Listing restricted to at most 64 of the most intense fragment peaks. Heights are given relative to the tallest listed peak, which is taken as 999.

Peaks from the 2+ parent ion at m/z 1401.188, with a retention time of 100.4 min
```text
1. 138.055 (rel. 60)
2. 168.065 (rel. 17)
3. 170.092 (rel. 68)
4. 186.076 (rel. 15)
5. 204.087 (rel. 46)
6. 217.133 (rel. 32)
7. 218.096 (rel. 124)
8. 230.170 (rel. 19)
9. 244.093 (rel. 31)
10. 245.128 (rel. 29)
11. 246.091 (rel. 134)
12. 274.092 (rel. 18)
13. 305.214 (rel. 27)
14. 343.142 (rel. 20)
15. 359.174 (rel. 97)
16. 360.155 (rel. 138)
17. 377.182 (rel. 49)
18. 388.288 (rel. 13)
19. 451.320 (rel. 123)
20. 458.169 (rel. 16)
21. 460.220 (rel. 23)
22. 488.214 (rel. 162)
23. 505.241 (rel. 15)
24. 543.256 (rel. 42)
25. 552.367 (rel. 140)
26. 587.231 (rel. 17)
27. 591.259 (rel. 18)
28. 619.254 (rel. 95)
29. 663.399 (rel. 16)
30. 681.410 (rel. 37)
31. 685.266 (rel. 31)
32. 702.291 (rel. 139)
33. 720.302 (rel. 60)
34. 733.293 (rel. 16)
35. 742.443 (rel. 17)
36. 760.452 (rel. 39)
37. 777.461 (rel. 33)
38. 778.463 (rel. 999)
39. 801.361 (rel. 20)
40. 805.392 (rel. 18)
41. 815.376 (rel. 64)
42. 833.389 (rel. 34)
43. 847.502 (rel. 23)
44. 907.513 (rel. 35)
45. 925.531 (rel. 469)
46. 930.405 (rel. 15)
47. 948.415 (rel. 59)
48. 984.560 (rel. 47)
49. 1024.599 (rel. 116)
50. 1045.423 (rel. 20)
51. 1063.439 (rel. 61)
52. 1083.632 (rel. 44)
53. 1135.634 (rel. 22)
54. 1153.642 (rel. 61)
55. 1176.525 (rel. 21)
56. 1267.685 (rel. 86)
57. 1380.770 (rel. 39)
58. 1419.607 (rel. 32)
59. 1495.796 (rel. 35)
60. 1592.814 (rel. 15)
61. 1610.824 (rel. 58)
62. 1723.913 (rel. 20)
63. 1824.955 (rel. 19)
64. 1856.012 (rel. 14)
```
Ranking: {"NMIPFDQMTIDDLNEVFPETK[+304.2071]": "very high"}
Elemental formula: C118[13C]7H194N26[15N]2O40S2
Monoisotopic mass: 2800.3624 Da
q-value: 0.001
From protein: ATP synthase peripheral stalk subunit d, mitochondrial (Atp5pd, P31399)
Residues: 124-144
Identified fragments:
y1: 451.32
y2: 552.37
y3: 681.41
y4: 778.46
y5: 925.53
y6: 1024.60
y7: 1153.64
y8: 1267.69
y9: 1380.77
y10: 1495.80
y11: 1610.82
y12: 1723.91
y13: 1824.96
b2: 246.09
b3: 359.17
y3-H2O: 663.40
y4-H2O: 760.45
y5-H2O: 907.51
y7-H2O: 1135.63
y11-H2O: 1592.81
a2: 218.10
int PF-CO: 217.13
int DQ: 244.09
int PF: 245.13
int PFD: 360.16
int PFDQ: 488.21
int PFDQM: 619.25
int PFDQMT: 720.30
tag ion: 305.21

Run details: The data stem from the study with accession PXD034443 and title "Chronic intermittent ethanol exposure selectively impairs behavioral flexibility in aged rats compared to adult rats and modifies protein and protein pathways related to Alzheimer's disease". The sample originates from Rattus norvegicus. Experimental condition: material: hippocampus; time: aged (70 weeks old at start); tmt mix: ethanol gavage and water gavage rats; fraction: 18. Peptides were generated by digestion with trypsin. Instrument | Q Exactive HF.